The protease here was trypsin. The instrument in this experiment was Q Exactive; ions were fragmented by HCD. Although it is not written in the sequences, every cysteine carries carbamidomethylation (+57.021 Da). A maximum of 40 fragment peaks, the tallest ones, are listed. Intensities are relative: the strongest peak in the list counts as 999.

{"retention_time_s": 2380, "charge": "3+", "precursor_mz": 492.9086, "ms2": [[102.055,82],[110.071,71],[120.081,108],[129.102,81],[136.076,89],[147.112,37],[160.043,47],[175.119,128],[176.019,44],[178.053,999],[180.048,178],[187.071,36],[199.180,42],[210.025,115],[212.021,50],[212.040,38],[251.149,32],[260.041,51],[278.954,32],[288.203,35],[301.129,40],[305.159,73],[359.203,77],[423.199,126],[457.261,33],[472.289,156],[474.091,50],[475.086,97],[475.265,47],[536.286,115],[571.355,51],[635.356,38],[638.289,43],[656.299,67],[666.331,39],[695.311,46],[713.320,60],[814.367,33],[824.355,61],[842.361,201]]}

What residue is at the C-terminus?
R, arginine.

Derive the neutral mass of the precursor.
With 1.00728 as the proton mass, (m/z − 1.00728) × 3 = 1475.704 Da.

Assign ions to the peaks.
842.361  b8
472.289  y4-CH4SO
175.119  y1
423.199  y3
536.286  y4
102.055  a1
359.203  y3-CH4SO
656.299  b6
824.355  b8-H2O
713.320  b7
571.355  y5-CH4SO
695.311  b7-H2O
638.289  b6-H2O
635.356  y5
814.367  a8

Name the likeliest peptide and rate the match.
- EARPSDGEVLTM[+15.9949]R 0.99

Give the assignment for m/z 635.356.
Ion y5 is the peak at m/z 635.356: the last 5 residues (VLTMR), charge 1+.